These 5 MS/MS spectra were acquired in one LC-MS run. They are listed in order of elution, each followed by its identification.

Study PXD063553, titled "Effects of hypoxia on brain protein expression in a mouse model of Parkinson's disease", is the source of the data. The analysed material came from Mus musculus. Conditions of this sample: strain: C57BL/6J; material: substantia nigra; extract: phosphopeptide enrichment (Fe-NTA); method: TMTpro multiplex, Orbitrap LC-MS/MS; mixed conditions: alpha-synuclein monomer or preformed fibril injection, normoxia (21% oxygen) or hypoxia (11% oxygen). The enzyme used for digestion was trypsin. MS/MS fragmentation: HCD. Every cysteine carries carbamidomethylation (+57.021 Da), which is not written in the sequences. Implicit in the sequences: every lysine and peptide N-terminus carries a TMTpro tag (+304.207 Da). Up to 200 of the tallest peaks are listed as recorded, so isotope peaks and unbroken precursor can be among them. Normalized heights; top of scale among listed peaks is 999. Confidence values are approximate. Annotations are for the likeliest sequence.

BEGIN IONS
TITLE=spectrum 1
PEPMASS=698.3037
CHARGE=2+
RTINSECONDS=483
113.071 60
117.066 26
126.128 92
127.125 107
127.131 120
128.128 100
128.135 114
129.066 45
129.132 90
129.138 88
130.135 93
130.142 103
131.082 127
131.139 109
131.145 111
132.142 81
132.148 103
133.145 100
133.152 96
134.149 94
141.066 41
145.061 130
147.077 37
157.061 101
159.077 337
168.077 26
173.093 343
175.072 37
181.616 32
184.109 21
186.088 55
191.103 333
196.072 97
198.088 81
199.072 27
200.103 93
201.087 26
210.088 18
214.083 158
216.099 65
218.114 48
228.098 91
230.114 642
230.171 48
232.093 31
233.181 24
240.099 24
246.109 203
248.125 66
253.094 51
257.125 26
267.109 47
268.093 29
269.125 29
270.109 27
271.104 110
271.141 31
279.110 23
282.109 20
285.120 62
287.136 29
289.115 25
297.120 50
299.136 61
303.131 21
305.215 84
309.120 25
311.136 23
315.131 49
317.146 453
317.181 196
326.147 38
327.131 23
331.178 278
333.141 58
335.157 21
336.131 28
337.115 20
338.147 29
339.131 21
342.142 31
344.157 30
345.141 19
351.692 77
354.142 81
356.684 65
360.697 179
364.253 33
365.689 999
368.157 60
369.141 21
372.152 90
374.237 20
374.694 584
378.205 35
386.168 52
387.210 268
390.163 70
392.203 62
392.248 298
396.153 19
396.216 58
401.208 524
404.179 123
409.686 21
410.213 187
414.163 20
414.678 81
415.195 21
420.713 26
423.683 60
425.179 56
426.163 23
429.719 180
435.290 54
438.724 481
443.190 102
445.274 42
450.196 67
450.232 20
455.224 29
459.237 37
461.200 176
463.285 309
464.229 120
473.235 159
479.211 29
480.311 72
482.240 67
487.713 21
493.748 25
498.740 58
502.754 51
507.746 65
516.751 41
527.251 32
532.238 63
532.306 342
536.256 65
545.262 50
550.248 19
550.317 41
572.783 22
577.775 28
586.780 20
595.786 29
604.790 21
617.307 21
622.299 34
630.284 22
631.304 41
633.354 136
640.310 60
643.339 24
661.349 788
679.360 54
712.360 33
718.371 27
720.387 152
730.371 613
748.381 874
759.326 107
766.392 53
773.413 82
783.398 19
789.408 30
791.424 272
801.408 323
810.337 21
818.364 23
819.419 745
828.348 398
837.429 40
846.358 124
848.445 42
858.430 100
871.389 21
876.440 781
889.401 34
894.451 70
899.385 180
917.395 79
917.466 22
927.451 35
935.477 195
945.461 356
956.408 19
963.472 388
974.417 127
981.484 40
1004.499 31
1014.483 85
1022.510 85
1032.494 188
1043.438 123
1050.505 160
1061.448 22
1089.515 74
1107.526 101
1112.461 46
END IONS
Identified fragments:
b5-H3PO4: 748.381
b4-H3PO4: 661.349
b7-H3PO4: 876.440
b6-H3PO4: 819.419
y3-H2O: 230.114
y4-H2O: 317.146
b5-H2O: 828.348
b8-H3PO4: 963.472
y2-H2O: 173.093
b3-H3PO4: 532.306
int(SA): 159.077
y2: 191.103
b2: 463.285
b1: 392.248
int(SGT): 246.109
b6-H2O: 899.385
y6-H2O: 461.200
b9-H3PO4: 1050.505
int(GSS-H2O): 214.083
int(GS): 145.061
int(SA-CO): 131.082
b7: 974.417
b5: 846.358
y5-H2O: 404.179
b8-H2O: 1043.438
tag reporter: 127.131
tag reporter: 128.135
tag reporter: 131.145
tag reporter: 131.139
tag reporter: 127.125
b4: 759.326
tag reporter: 132.148
tag reporter: 130.142
b10-H3PO4: 1107.526
int(SS-H2O): 157.061
tag reporter: 128.128
tag reporter: 133.145
tag reporter: 133.152
tag reporter: 134.149
tag reporter: 130.135
tag reporter: 126.128
int(SGT-H2O): 228.098
tag reporter: 129.132
tag reporter: 129.138
whole tag: 305.215
int(SAG-H2O): 198.088
tag reporter: 132.142
b6: 917.395
y3: 248.125
int(SAG): 216.099
y7-H2O: 532.238
int(SSGT): 333.141
a2: 435.290
int(AG): 129.066
b2-H2O: 445.274
int(SA-H2O): 141.066
int(SS): 175.072
int(SS-CO): 147.077
a6: 889.401
a1: 364.253
int(GSS): 232.093
y6: 479.211
int(GS-CO): 117.066
int(GSSG): 289.115
a5: 818.364
b8: 1061.448
b3: 630.284
int(SAGS): 303.131
y4: 335.157
y7: 550.248
b7-H2O: 956.408
int(ESAG): 345.141
Putative IDs:
#1 SAS[Phospho]ESAGSSGTA | very strong
Chemical formula: C45[13C]7H88N13[15N]2O27P
Monoisotopic mass: 1394.5887 Da
Explained intensity: 51%
Species: Mus musculus
Precursor neutral mass: 1394.593 Da

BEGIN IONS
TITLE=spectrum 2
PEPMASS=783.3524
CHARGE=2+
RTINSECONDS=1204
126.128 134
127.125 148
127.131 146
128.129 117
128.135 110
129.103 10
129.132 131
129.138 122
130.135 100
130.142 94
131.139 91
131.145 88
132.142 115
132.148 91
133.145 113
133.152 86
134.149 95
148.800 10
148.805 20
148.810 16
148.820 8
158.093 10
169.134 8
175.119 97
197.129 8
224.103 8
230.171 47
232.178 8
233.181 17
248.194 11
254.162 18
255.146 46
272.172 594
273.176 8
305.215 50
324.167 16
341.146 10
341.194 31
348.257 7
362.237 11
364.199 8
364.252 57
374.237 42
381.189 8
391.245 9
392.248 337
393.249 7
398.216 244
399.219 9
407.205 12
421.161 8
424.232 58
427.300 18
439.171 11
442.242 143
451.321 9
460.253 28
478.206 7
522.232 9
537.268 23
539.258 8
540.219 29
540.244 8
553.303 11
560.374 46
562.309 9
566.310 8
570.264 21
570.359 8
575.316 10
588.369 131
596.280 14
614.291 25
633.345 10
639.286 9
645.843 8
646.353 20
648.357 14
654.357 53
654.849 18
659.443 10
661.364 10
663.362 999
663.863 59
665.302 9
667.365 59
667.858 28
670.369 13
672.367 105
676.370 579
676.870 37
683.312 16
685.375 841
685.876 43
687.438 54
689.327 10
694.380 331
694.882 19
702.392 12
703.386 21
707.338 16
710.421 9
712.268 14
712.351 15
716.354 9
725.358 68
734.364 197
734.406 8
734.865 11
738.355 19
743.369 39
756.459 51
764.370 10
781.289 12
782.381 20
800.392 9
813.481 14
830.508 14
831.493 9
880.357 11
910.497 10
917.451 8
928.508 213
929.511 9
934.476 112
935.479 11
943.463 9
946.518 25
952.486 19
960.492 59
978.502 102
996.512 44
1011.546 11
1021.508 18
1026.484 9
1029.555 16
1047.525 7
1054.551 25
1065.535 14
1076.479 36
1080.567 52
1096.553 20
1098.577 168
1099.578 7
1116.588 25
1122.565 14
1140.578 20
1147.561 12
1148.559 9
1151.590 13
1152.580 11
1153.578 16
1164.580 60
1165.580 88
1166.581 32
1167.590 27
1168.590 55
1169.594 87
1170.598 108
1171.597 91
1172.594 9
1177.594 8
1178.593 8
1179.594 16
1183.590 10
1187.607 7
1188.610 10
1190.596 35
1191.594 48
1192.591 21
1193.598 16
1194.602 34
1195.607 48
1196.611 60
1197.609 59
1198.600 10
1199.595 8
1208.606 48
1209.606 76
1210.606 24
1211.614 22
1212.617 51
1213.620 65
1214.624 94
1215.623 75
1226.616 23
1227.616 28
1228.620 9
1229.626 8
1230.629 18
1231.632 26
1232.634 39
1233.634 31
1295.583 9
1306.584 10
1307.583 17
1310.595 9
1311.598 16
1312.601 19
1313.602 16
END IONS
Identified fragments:
y2: 272.172
b1: 392.248
b7-H3PO4: 928.508
precursor-H3PO4++: 734.364
tag reporter: 127.125
tag reporter: 127.131
y4-H3PO4: 442.242
tag reporter: 126.128
tag reporter: 129.132
b3: 588.369
tag reporter: 129.138
tag reporter: 128.129
tag reporter: 132.142
tag reporter: 133.145
tag reporter: 128.135
tag reporter: 130.135
y1: 175.119
tag reporter: 134.149
tag reporter: 130.142
tag reporter: 132.148
tag reporter: 131.139
tag reporter: 131.145
tag reporter: 133.152
a1: 364.252
b4: 687.438
b5-H3PO4: 756.459
whole tag: 305.215
a3: 560.374
y2-NH3: 255.146
y10-H3PO4: 1076.479
y3-H3PO4: 341.194
y4: 540.219
y6-H3PO4: 614.291
y2-H2O: 254.162
b8-H3PO4: 1029.555
y6: 712.268
b6-H3PO4: 813.481
y7-H3PO4: 781.289
precursor-H3PO4++ 13C: 734.865
y8-H3PO4: 880.357
y3: 439.171
a4: 659.443
y1-NH3: 158.093
b7-H3PO4 13C: 929.511
b7: 1026.484
b3-H2O: 570.359
y2 13C: 273.176
y3-H2O: 421.161
b1 13C: 393.249
Putative IDs:
#1 SPVVS[Phospho]GDTS[Phospho]PR | very strong
Chemical formula: C53[13C]7H103N15[15N]2O27P2
Monoisotopic mass: 1564.6860 Da
Explained intensity: 37%
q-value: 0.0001
Species: Mus musculus
Precursor neutral mass: 1564.690 Da

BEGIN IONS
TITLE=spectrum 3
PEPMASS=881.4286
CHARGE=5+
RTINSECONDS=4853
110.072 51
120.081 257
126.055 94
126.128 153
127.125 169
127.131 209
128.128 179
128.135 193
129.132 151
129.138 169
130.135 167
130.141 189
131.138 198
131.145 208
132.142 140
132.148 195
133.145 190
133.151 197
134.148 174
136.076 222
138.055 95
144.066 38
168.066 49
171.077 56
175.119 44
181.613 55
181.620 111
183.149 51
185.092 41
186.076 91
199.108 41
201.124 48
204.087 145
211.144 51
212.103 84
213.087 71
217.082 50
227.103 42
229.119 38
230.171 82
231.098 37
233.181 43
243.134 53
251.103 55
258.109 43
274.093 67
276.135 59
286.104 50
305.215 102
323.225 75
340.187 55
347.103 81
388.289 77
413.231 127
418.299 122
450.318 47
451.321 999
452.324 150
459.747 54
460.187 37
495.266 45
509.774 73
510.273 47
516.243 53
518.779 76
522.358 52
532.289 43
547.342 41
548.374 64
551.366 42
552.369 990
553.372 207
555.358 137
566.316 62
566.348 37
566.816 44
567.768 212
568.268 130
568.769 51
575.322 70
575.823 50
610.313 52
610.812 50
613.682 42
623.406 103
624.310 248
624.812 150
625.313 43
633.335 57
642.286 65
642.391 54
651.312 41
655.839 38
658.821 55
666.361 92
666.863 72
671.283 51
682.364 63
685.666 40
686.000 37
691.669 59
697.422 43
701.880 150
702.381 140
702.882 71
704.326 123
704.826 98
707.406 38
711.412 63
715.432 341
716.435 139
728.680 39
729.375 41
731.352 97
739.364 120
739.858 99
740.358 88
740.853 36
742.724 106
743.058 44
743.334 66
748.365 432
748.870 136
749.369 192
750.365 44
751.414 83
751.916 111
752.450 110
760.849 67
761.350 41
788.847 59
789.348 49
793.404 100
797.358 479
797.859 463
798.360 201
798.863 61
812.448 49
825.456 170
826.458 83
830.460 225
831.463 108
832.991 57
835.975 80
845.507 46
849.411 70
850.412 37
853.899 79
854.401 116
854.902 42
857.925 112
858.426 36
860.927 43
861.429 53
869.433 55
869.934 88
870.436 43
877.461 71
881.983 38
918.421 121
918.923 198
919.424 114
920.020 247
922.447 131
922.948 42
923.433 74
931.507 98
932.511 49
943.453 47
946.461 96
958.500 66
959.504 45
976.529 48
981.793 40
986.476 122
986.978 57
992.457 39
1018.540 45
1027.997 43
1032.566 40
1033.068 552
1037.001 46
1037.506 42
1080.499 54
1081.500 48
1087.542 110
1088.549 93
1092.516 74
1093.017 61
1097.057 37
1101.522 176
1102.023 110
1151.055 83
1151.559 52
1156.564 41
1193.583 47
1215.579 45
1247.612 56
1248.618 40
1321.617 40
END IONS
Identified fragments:
y1: 451.321
y2: 552.369
b11++: 797.358
b11++ 13C: 797.859
b11-H3PO4++: 748.365
y3: 715.432
F immonium: 120.081
b8++: 624.310
y4: 830.460
Y immonium: 136.076
b7++: 567.768
tag reporter: 127.131
tag reporter: 131.145
y2 13C: 553.372
b11++ 13C2: 798.360
b13++ 13C: 918.923
tag reporter: 131.138
tag reporter: 133.151
tag reporter: 132.148
tag reporter: 128.135
b11-H3PO4++ 13C2: 749.369
tag reporter: 133.145
tag reporter: 130.141
tag reporter: 128.128
tag reporter: 134.148
b5-H3PO4: 825.456
tag reporter: 127.125
tag reporter: 129.138
tag reporter: 130.135
tag reporter: 126.128
tag reporter: 129.132
b8++ 13C: 624.812
y1 13C: 452.324
tag reporter: 132.142
y3 13C: 716.435
b2: 555.358
b11-H3PO4++ 13C: 748.870
b7++ 13C: 568.268
b5-H3PO4++: 413.231
b9++: 704.326
b1: 418.299
b13++: 918.421
b12++ 13C: 854.401
b13++ 13C2: 919.424
y4 13C: 831.463
whole tag: 305.215
y5: 931.507
b9++ 13C: 704.826
b13-H3PO4++ 13C: 869.934
int(NP): 212.103
b5-H3PO4 13C: 826.458
int(CAD): 347.103
b12++: 853.899
b7-H3PO4++: 518.779
b5: 923.433
y6++: 509.774
int(DP): 213.087
b8-H3PO4++: 575.322
b4-H3PO4: 711.412
b11++ 13C3: 798.863
int(FQ): 276.135
b11-NH3++: 788.847
int(PPSHLT): 633.335
b8: 1247.612
int(PLE): 340.187
b13-H3PO4++: 869.433
b3: 642.391
int(IE): 243.134
int(PNLCAD): 671.283
H immonium: 110.072
b7++ 13C2: 568.769
int(PL-CO): 183.149
int(PL): 211.144
b8-H3PO4++ 13C: 575.823
int(TD): 217.082
b11-NH3++ 13C: 789.348
y5 13C: 932.511
y4-H2O: 812.448
int(DI-CO): 201.124
y6++ 13C: 510.273
y6: 1018.540
int(PPSHL): 532.289
b13-H3PO4++ 13C2: 870.436
b8++ 13C2: 625.313
y3-H2O: 697.422
b12++ 13C2: 854.902
int(PSHLTD): 651.312
int(TP): 199.108
int(PS): 185.092
b8 13C: 1248.618
int(DI): 229.119
int(LCAD): 460.187
Putative IDs:
#1 LHSS[Phospho]NPNLCADIEFQTPPSHLTDPLESSTDYTK | strong
#2 LHS[Phospho]SNPNLCADIEFQTPPSHLTDPLESSTDYTK | very weak
Localization is not certain.
Chemical formula: C176[13C]14H295N44[15N]4O67PS
Monoisotopic mass: 4402.0962 Da
Explained intensity: 63%
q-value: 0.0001
Species: Mus musculus
Precursor neutral mass: 4402.107 Da

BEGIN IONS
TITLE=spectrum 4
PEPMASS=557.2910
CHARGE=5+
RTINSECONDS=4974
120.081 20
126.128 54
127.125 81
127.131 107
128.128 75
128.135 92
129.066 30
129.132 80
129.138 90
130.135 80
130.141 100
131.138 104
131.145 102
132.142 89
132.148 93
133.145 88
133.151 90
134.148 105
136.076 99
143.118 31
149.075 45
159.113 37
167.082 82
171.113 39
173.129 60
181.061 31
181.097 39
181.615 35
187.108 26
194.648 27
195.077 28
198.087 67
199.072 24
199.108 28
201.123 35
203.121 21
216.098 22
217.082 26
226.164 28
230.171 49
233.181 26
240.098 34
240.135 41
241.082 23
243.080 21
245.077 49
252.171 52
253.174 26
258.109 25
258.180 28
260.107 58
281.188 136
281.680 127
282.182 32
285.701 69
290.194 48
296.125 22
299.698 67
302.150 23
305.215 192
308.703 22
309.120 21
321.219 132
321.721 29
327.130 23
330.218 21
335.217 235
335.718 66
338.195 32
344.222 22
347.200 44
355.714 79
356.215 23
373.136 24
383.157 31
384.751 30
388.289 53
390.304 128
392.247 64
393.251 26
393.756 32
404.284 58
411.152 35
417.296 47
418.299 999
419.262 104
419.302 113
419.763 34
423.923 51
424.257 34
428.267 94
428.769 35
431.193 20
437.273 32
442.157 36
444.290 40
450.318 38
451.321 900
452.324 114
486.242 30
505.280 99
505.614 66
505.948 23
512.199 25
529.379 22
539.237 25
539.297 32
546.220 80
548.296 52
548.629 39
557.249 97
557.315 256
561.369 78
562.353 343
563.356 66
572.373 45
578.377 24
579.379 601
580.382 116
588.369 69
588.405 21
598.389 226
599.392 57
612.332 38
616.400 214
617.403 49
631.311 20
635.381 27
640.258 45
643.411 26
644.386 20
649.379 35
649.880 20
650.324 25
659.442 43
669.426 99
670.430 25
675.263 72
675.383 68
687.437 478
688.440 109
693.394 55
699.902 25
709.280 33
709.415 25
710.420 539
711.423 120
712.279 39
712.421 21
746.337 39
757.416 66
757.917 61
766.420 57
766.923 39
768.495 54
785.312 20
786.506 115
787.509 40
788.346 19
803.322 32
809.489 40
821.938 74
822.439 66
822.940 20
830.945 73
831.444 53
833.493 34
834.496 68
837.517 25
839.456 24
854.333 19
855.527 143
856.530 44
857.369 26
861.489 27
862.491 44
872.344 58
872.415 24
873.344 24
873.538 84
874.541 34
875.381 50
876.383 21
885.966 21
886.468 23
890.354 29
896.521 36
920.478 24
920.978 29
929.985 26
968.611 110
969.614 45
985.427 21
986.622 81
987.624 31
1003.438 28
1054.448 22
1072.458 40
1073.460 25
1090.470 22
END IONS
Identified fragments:
b1: 418.299
y1: 451.321
y2: 579.379
y3: 710.420
b4: 687.437
y2-NH3: 562.353
b3-H2O: 598.389
b3: 616.400
whole tag: 305.215
b6-H2O: 855.527
a1: 390.304
y2-NH3++: 281.680
y3 13C: 711.423
y2 13C: 580.382
b5: 786.506
y1 13C: 452.324
b1 13C: 419.302
b7-H2O: 968.611
b4 13C: 688.440
tag reporter: 127.131
tag reporter: 134.148
tag reporter: 131.138
tag reporter: 131.145
tag reporter: 130.141
b4-H2O: 669.426
Y immonium: 136.076
tag reporter: 132.148
tag reporter: 128.135
tag reporter: 129.138
tag reporter: 133.151
tag reporter: 132.142
tag reporter: 133.145
b6: 873.538
tag reporter: 127.125
b7: 986.622
tag reporter: 129.132
tag reporter: 130.135
y3++: 355.714
y2-H2O: 561.369
tag reporter: 128.128
int(QS-H2O): 198.087
y2-NH3 13C: 563.356
int(SL-CO): 173.129
int(MQ): 260.107
b3-H2O 13C: 599.392
y3-NH3: 693.394
b5-H2O: 768.495
tag reporter: 126.128
int(DE): 245.077
b3 13C: 617.403
y2++: 290.194
b7-H2O 13C: 969.614
b6-H2O 13C: 856.530
y3-NH3++: 347.200
a4: 659.442
b5 13C: 787.509
y4: 809.489
int(AV): 171.113
int(PT-H2O): 181.097
int(VS-CO): 159.113
y5: 896.521
int(SL): 201.123
b6 13C: 874.541
int(EQ-H2O): 240.098
y2-NH3++ 13C: 282.182
int(AV-CO): 143.118
b7 13C: 987.624
y1++: 226.164
int(PT): 199.108
int(VS): 187.108
int(TD): 217.082
int(EQ): 258.109
b4-H2O 13C: 670.430
int(TD-H2O): 199.072
int(DEQ): 373.136
y3++ 13C: 356.215
int(QS): 216.098
y3 13C2: 712.421
a3: 588.405
Putative IDs:
#1 LPTAVSLYS[Phospho]PTDEQSVMQK | strong
#2 LPTAVSLYSPT[Phospho]DEQSVMQK | very weak
Localization is not certain.
Chemical formula: C107[13C]14H199N24[15N]4O41PS
Monoisotopic mass: 2781.4157 Da
Explained intensity: 63%
Species: Mus musculus
Precursor neutral mass: 2781.419 Da

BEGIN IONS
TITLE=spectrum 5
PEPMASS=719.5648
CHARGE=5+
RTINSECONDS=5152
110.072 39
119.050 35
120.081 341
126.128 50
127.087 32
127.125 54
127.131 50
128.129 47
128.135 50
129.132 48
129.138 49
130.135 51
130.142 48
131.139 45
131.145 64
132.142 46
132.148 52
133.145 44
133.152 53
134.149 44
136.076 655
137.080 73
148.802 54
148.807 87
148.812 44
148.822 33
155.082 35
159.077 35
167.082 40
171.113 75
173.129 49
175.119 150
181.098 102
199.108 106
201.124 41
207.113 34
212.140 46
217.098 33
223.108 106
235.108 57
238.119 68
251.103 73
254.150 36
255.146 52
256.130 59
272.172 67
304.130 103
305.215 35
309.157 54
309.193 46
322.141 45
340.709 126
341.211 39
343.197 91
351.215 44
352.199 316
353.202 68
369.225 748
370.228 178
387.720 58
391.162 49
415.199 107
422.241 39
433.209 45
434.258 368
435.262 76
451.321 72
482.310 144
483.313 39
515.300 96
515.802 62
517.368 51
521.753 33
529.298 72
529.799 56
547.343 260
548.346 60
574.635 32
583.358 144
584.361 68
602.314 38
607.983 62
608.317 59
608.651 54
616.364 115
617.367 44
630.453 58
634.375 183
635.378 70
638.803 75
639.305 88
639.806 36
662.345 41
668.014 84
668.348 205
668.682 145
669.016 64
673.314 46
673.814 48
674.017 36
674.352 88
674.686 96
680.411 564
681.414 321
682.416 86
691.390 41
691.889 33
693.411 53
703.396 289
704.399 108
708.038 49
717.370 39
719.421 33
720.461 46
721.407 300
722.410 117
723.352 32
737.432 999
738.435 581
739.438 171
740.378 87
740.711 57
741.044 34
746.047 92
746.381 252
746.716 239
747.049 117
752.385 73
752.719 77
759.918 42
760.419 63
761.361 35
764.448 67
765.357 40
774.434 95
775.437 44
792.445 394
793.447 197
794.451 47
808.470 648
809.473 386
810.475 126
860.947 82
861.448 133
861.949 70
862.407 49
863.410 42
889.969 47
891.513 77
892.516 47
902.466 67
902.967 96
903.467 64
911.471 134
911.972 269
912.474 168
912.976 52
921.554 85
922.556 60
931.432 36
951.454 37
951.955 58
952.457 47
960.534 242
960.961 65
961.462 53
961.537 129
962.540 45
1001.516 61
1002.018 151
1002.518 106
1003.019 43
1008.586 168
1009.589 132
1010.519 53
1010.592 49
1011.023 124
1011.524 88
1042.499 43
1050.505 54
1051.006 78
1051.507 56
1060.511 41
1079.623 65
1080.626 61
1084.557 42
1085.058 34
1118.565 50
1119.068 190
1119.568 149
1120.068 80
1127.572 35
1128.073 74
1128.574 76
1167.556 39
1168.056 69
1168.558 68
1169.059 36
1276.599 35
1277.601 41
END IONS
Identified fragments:
y7: 737.432
y3: 369.225
Y immonium: 136.076
y8: 808.470
y7 13C: 738.435
y6: 680.411
b5: 792.445
y8 13C: 809.473
b1: 434.258
F immonium: 120.081
y6 13C: 681.414
y3-NH3: 352.199
b4: 721.407
b4-H2O: 703.396
b15-H3PO4++ 13C: 911.972
b2: 547.343
b7-H3PO4: 960.534
b5 13C: 793.447
b3: 634.375
y3 13C: 370.228
y7 13C2: 739.438
y10: 1008.586
b15-H3PO4++ 13C2: 912.474
y1: 175.119
y5: 583.358
y4: 482.310
b15-H3PO4++: 911.471
b14-H3PO4++ 13C: 861.448
y10 13C: 1009.589
b7-H3PO4 13C: 961.537
y6++: 340.709
y8 13C2: 810.475
b17-H3PO4++ 13C: 1011.023
b4 13C: 722.410
b3-H2O: 616.364
b4-H2O 13C: 704.399
int(SY-CO): 223.108
int(TP): 199.108
int(SYA-H2O): 304.130
int(TP-H2O): 181.098
b5-H2O: 774.434
int(ASLA): 343.197
b17-H3PO4++ 13C2: 1011.524
y6 13C2: 682.416
y9: 921.554
b14-H3PO4++: 860.947
b17-NH3++: 1051.006
b6: 891.513
b1 13C: 435.262
b19-H3PO4++ 13C2: 1128.574
int(AV): 171.113
b19-H3PO4++ 13C: 1128.073
Y immonium 13C: 137.080
int(SY): 251.103
b3 13C: 635.378
b14-H3PO4++ 13C2: 861.949
b19-NH3++: 1168.056
y5 13C: 584.361
int(GPT-H2O): 238.119
y3-NH3 13C: 353.202
b19-NH3++ 13C: 1168.558
y2: 272.172
a5: 764.448
y11: 1079.623
tag reporter: 131.145
b12-H3PO4++ 13C: 760.419
y11 13C: 1080.626
b2 13C: 548.346
y9 13C: 922.556
int(GPT): 256.130
b15-NH3++: 951.955
int(FS): 235.108
b17-NH3++ 13C: 1051.507
b17-H2O++: 1050.505
int(PPN): 309.157
tag reporter: 127.125
a4: 693.411
tag reporter: 133.152
b17-H3PO4++: 1010.519
b15-H3PO4++ 13C3: 912.976
y2-NH3: 255.146
tag reporter: 132.148
tag reporter: 130.135
tag reporter: 128.135
tag reporter: 127.131
tag reporter: 126.128
tag reporter: 129.138
y10 13C2: 1010.592
int(LS-CO): 173.129
tag reporter: 130.142
tag reporter: 129.132
b5 13C2: 794.451
tag reporter: 128.129
b15-NH3++ 13C: 952.457
b6 13C: 892.516
tag reporter: 132.142
b7-H3PO4 13C2: 962.540
int(SYA): 322.141
tag reporter: 131.139
int(PTFS): 433.209
tag reporter: 133.145
y3-H2O: 351.215
tag reporter: 134.149
b3-H2O 13C: 617.367
b5-H2O 13C: 775.437
b12-H3PO4++: 759.918
int(LS): 201.124
y4 13C: 483.313
H immonium: 110.072
int(PPNL): 422.241
y6++ 13C: 341.211
b19-H2O++: 1167.556
b15-H2O++: 951.454
b19-NH3++ 13C2: 1169.059
whole tag: 305.215
int(SA): 159.077
int(GP): 155.082
b19-H3PO4++: 1127.572
int(FS-CO): 207.113
int(FS-H2O): 217.098
int(GP-CO): 127.087
Putative IDs:
#1 ELSSAVS[Phospho]PPNLHSDTPTFSYASLAGPTIPPR | very strong
Chemical formula: C151[13C]7H247N38[15N]2O53P
Monoisotopic mass: 3592.7775 Da
Explained intensity: 74%
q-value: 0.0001
Species: Mus musculus
Precursor neutral mass: 3592.788 Da